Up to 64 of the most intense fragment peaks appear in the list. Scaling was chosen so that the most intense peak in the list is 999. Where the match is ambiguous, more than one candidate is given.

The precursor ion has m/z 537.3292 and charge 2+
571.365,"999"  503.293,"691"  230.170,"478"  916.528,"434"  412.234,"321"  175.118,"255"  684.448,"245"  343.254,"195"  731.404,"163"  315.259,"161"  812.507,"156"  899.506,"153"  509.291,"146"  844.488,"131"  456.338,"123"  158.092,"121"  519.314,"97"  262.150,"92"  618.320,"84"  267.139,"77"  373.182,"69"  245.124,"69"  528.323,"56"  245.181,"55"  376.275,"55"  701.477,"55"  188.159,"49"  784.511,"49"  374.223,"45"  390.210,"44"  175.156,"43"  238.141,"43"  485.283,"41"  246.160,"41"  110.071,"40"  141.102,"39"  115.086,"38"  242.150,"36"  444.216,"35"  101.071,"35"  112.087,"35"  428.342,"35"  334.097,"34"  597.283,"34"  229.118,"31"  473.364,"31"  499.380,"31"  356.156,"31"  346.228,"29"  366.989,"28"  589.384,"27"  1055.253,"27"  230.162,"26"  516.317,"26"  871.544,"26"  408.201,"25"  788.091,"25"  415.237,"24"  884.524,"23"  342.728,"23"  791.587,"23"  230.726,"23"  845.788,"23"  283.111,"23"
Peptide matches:
  [+229.1629]-LLDLQSR (99%)
PTMs: a TMT 6/10/11-plex tag on the N-terminus
Elemental formula: C44[13C]4H85N12[15N]O14
Mass error: -0.5 ppm
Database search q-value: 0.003
Species: Mus musculus
Observed mass: 1072.644 Da
Order not shown by the fragments: none
Peak identities:
571.365,"999" [b3]  503.293,"691" [y4]  230.170,"478" [tag ion]  916.528,"434" [?]  412.234,"321" [?]  175.118,"255" [y1]  684.448,"245" [b4]  343.254,"195" [b1]  731.404,"163" [y6]  315.259,"161" [a1]  812.507,"156" [b5]  899.506,"153" [?]  509.291,"146" [?]  844.488,"131" [?]  456.338,"123" [b2]  158.092,"121" [y1-NH3]  519.314,"97" [?]  262.150,"92" [y2]  618.320,"84" [y5]  267.139,"77" [?]  373.182,"69" [y3-NH3]  245.124,"69" [y2-NH3]  528.323,"56" [prec-H2O++]  245.181,"55" [?]  376.275,"55" [?]  701.477,"55" [?]  188.159,"49" [?]  784.511,"49" [a5]  374.223,"45" [?]  390.210,"44" [y3]  175.156,"43" [?]  238.141,"43" [?]  485.283,"41" [y4-H2O]  246.160,"41" [?]  110.071,"40" [?]  141.102,"39" [?]  115.086,"38" [?]  242.150,"36" [int(LQ)]  444.216,"35" [?]  101.071,"35" [Q immonium]  112.087,"35" [R-NH3 immonium]  428.342,"35" [a2]  334.097,"34" [?]  597.283,"34" [?]  229.118,"31" [int(LD)]  473.364,"31" [?]  499.380,"31" [?]  356.156,"31" [?]  346.228,"29" [?]  366.989,"28" [?]  589.384,"27" [?]  1055.253,"27" [?]  230.162,"26" [?]  516.317,"26" [?]  871.544,"26" [?]  408.201,"25" [?]  788.091,"25" [?]  415.237,"24" [?]  884.524,"23" [?]  342.728,"23" [?]  791.587,"23" [?]  230.726,"23" [?]  845.788,"23" [?]  283.111,"23" [?]

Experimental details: Species sampled: Mus musculus. The sample: strain: C57BL/6J; genotype: wild type. Proteolysis was carried out with trypsin. Instrument used: Orbitrap Fusion Lumos.